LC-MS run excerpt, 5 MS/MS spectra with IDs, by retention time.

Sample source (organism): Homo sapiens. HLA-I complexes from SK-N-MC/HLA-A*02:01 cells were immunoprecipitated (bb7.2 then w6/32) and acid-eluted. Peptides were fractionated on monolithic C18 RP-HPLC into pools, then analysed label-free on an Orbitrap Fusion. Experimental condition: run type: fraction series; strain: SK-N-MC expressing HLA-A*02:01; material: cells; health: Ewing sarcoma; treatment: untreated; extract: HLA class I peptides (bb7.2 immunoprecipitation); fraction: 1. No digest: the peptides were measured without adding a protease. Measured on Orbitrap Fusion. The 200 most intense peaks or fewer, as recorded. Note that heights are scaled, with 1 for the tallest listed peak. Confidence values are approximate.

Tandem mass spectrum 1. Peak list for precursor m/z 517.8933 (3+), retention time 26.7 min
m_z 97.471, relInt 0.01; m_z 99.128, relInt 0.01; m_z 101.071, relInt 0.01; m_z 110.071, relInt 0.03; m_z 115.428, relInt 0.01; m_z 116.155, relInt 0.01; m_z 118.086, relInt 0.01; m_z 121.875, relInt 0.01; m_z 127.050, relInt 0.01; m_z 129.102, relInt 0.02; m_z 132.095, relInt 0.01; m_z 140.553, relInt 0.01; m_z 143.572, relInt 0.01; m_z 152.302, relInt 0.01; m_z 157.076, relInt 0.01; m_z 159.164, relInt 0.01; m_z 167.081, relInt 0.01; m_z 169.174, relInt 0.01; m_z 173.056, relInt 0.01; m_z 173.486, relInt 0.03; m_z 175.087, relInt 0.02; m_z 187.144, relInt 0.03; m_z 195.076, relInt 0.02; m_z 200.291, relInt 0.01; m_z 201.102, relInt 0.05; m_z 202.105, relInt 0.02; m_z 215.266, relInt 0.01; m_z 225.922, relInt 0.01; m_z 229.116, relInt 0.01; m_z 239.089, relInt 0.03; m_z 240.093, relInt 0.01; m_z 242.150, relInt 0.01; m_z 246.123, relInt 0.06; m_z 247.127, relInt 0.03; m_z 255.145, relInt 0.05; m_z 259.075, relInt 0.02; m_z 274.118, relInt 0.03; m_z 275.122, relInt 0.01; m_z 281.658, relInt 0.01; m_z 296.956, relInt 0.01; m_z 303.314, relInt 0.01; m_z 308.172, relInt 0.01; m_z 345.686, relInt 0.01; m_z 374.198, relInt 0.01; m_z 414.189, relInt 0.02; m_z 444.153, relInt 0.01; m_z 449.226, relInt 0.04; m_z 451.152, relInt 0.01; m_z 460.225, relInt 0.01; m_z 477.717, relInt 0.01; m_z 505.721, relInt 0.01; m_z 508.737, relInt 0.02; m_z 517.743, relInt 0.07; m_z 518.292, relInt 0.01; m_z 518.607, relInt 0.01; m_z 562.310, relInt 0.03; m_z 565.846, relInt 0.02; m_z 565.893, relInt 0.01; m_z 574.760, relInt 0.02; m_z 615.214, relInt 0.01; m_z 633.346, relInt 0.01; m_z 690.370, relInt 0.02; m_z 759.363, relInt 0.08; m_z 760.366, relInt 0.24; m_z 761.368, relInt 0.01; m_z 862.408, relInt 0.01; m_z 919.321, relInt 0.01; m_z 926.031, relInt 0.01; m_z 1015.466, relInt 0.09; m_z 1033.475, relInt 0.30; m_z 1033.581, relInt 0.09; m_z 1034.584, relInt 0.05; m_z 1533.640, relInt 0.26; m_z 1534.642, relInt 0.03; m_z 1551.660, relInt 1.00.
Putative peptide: QM[+15.9949]QGGDGDGGALGHHV
Confidence: 0.90
Chemical formula: C61H94N22O24S
Observed mass: 1550.658 Da
Fragment matches: 118.086 [y1 +V]; 255.145 [y2 +H]; 449.226 [y4 +GH]; 562.310 [y5 +L]; 281.658 [y5^2]; 633.346 [y6 +A]; 690.370 [y7 +G]; 345.686 [y7^2]; 374.198 [y8^2 +G]; 862.408 [y9 +D]; 460.225 [y10^2 +G]; 574.760 [y13^2 +GGD]; 919.321 [b10]; 508.737 [y11-18^2]; 259.075 [b2-17]; 444.153 [b4-17]; 615.214 [b6-18]; 101.071 [a1]; 1551.660 [p]; 110.071 [immonium H]

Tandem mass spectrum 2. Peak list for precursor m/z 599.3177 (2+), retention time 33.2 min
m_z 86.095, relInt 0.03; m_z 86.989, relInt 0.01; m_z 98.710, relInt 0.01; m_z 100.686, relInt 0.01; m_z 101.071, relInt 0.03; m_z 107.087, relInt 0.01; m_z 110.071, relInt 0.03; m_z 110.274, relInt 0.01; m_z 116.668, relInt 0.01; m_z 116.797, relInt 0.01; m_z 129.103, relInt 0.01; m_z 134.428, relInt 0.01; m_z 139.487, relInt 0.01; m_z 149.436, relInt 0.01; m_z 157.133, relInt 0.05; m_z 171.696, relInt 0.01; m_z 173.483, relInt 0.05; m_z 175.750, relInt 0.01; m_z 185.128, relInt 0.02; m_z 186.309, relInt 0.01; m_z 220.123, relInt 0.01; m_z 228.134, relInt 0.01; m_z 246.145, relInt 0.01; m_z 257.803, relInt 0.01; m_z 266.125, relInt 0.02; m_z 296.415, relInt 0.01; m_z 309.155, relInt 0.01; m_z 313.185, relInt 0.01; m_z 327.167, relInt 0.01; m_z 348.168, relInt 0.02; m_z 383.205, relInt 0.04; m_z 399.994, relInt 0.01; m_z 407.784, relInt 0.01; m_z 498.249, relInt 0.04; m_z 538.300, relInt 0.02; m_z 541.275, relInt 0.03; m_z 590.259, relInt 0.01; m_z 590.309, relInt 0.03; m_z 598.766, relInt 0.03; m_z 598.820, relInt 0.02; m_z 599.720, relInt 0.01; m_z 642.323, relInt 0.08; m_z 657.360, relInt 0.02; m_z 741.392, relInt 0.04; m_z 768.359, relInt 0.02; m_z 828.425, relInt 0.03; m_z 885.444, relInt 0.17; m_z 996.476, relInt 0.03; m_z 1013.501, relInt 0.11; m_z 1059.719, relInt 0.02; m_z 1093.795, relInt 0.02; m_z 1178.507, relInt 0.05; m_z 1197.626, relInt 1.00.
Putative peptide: ALQGSVTSAHQV
Confidence: 0.99
Chemical formula: C50H84N16O18
Observed mass: 1196.621 Da
Fragment matches: 246.145 [y2 +QV]; 383.205 [y3 +H]; 541.275 [y5 +SA]; 642.323 [y6 +T]; 741.392 [y7 +V]; 828.425 [y8 +S]; 885.444 [y9 +G]; 1013.501 [y10 +Q]; 185.128 [b2 +AL]; 313.185 [b3 +Q]; 657.360 [b7]; 228.134 [y2-18]; 996.476 [y10-17]; 498.249 [y10-18^2]; 538.300 [b6-18]; 157.133 [a2]; 590.309 [p-18^2]; 1197.626 [p]; 86.095 [immonium L/I]; 101.071 [immonium Q]; 110.071 [immonium H]

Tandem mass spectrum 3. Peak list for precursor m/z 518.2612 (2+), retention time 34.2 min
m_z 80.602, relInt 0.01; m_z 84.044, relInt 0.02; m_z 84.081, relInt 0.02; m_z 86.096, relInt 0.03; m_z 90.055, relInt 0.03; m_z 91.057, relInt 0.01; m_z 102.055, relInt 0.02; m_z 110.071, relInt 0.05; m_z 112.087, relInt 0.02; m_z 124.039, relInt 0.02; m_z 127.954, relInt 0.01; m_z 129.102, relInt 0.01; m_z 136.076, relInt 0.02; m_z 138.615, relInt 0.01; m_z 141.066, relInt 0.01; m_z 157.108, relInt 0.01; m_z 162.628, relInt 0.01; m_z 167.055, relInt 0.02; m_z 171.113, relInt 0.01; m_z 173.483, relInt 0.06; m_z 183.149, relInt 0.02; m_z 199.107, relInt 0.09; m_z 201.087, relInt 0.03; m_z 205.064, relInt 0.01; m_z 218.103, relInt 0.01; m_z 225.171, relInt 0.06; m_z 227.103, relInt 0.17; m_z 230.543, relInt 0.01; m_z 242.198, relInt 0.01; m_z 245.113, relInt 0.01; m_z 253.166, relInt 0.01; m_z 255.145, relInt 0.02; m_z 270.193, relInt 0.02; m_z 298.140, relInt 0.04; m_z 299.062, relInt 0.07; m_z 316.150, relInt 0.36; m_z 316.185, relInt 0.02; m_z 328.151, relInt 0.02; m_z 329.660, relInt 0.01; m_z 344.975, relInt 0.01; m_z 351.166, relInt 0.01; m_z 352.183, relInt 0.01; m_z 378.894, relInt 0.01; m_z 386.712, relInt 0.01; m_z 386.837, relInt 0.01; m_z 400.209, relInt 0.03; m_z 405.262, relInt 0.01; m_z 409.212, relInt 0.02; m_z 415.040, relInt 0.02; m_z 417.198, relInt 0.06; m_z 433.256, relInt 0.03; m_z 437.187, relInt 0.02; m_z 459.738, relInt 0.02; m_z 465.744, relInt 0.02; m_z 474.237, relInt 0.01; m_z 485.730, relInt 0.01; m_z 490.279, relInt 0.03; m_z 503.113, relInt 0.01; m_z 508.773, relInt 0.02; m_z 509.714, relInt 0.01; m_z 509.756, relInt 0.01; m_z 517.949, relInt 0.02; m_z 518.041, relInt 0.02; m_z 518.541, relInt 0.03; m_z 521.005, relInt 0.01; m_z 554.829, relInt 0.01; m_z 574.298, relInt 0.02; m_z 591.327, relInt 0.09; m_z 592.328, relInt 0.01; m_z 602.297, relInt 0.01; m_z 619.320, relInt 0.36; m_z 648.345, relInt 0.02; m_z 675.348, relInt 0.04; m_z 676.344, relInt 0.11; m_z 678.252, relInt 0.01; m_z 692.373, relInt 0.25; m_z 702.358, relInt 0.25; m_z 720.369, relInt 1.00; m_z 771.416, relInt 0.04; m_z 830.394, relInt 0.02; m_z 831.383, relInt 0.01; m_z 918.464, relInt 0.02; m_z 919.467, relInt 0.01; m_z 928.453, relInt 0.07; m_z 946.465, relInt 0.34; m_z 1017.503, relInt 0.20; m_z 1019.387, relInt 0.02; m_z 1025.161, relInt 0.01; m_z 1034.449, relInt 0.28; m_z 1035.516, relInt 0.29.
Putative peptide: RIYGETPEA
Confidence: 0.99
Chemical formula: C45H70N12O16
Observed mass: 1034.508 Da
Fragment matches: 90.055 [y1 +A]; 316.150 [y3 +PE]; 417.198 [y4 +T]; 270.193 [b2 +RI]; 433.256 [b3 +Y]; 490.279 [b4 +G]; 619.320 [b5 +E]; 720.369 [b6 +T]; 409.212 [b7^2 +P]; 946.465 [b8 +E]; 201.087 [y2-18]; 298.140 [y3-18]; 253.166 [b2-17]; 602.297 [b5-17]; 702.358 [b6-18]; 400.209 [b7-18^2]; 928.453 [b8-18]; 242.198 [a2]; 405.262 [a3]; 591.327 [a5]; 692.373 [a6]; 918.464 [a8]; 1035.516 [p]; 171.113 [int(TP-28)]; 199.107 [int(TP)]; 227.103 [int(PE)]; 328.151 [int(ETP)]; 84.044 [immonium E-18]; 86.096 [immonium L/I]; 102.055 [immonium E]; 112.087 [immonium R-17]; 136.076 [immonium Y]; 91.057 [y1 iso1]; 592.328 [a5 iso1]; 919.467 [a8 iso1]

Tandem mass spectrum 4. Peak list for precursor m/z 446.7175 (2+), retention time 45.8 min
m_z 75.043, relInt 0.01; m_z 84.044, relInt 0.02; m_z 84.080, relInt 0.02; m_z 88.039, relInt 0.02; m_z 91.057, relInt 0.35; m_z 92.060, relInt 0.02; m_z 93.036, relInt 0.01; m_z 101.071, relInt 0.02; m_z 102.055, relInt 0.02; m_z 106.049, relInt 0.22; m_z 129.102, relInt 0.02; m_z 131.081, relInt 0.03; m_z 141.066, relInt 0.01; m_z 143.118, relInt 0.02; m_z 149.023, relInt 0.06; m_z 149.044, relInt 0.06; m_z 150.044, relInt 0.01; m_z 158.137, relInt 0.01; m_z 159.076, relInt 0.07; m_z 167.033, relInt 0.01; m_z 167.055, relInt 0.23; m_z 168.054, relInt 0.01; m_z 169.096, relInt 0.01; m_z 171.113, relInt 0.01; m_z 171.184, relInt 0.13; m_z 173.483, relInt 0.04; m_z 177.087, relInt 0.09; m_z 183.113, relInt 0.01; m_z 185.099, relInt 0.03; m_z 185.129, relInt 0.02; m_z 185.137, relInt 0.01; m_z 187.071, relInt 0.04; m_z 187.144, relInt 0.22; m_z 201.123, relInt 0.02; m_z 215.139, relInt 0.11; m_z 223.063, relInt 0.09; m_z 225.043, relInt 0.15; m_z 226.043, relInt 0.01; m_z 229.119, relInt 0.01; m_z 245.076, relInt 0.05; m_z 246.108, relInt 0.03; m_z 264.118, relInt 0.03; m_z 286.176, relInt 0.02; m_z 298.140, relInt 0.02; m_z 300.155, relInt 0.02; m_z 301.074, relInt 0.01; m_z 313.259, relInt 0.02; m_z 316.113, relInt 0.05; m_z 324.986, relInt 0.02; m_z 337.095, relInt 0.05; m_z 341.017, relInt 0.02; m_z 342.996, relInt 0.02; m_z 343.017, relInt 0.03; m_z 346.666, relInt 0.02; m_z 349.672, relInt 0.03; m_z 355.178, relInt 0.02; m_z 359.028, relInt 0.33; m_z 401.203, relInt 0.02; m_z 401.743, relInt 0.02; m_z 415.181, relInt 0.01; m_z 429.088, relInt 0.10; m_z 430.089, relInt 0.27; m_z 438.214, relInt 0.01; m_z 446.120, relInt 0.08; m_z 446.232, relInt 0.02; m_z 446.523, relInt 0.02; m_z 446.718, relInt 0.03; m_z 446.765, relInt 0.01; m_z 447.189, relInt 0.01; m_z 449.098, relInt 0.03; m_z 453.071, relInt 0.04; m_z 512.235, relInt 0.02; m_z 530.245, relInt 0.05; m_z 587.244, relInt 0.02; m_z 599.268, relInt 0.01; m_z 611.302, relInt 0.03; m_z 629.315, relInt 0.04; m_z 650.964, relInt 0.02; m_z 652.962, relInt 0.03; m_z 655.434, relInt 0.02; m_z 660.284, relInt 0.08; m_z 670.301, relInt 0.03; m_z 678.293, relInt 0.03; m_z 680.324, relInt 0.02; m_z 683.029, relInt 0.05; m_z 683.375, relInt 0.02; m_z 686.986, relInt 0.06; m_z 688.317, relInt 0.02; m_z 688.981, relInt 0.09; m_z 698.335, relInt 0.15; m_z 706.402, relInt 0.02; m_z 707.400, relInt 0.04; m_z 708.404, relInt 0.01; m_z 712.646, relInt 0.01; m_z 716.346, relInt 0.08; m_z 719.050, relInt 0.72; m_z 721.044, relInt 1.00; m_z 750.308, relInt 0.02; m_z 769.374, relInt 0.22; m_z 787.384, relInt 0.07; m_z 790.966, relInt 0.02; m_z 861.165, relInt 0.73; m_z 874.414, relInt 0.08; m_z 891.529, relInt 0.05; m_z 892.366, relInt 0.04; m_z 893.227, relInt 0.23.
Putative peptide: TLADEVSAS
Confidence: 0.99
Chemical formula: C36H61N9O17
Observed mass: 891.420 Da
Fragment matches: 106.049 [y1 +S]; 177.087 [y2 +A]; 264.118 [y3 +S]; 678.293 [y7]; 215.139 [b2 +TL]; 286.176 [b3 +A]; 401.203 [b4 +D]; 530.245 [b5 +E]; 629.315 [b6 +V]; 716.346 [b7 +S]; 787.384 [b8 +A]; 88.039 [y1-18]; 159.076 [y2-18]; 246.108 [y3-18]; 660.284 [y7-18]; 512.235 [b5-18]; 611.302 [b6-18]; 698.335 [b7-18]; 769.374 [b8-18]; 187.144 [a2]; 446.718 [p^2]; 300.155 [int(LAD)]; 316.113 [int(ADE)]; 415.181 [int(ADEV)]; 84.044 [immonium E-18]; 102.055 [immonium E]

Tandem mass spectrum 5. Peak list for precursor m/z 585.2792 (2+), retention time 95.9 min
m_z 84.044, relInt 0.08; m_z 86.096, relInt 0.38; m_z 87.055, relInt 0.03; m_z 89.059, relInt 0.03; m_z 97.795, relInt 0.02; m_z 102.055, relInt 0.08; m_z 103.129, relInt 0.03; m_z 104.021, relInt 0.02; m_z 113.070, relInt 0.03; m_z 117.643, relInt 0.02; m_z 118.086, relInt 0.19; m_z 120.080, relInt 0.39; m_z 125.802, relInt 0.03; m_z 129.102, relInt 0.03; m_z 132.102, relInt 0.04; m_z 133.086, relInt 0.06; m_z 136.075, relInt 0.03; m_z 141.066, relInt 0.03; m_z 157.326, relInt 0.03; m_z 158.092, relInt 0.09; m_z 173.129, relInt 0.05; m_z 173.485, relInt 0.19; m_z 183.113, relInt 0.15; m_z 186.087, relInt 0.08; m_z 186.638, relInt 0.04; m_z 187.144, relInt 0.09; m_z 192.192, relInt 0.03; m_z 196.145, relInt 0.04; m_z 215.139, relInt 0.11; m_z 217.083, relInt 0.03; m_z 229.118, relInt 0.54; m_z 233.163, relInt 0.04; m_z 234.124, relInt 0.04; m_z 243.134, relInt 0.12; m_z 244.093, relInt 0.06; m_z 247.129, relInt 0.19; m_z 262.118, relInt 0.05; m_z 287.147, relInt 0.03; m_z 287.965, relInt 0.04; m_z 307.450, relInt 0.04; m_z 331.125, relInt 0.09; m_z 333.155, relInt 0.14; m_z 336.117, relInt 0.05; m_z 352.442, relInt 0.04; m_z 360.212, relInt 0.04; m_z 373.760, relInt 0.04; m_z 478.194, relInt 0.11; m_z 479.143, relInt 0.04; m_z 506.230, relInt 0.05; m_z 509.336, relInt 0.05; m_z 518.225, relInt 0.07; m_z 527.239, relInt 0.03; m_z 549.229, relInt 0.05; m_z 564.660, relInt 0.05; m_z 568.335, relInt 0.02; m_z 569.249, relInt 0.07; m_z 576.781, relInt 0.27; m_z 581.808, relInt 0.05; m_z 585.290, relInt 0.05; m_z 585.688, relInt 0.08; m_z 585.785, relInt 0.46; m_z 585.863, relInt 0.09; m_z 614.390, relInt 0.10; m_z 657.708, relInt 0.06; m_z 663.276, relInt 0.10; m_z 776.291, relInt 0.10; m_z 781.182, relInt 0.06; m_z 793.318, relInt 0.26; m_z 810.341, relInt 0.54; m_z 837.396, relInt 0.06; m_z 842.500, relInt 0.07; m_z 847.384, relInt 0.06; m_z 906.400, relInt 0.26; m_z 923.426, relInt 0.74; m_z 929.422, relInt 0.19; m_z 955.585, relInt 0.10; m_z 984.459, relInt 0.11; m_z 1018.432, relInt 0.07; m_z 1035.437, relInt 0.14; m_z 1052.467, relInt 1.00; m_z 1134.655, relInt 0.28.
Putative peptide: NAFSENFLEV
Confidence: 0.99
Chemical formula: C53H76N12O18
Observed mass: 1168.544 Da
Fragment matches: 118.086 [y1 +V]; 247.129 [y2 +E]; 360.212 [y3 +L]; 837.396 [y7]; 984.459 [y8 +F]; 186.087 [b2 +NA]; 333.155 [b3 +F]; 549.229 [b5 +SE]; 663.276 [b6 +N]; 810.341 [b7 +F]; 923.426 [b8 +L]; 1052.467 [b9 +E]; 229.118 [y2-18]; 793.318 [b7-17]; 906.400 [b8-17]; 1035.437 [b9-17]; 87.055 [a1]; 158.092 [a2]; 215.139 [int(LE-28)]; 217.083 [int(SE)]; 234.124 [int(NF-28)]; 243.134 [int(LE)]; 244.093 [int(EN)]; 262.118 [int(NF)]; 331.125 [int(SEN)]; 478.194 [int(FSEN)]; 84.044 [immonium E-18]; 86.096 [immonium L/I]; 102.055 [immonium E]; 120.080 [immonium F]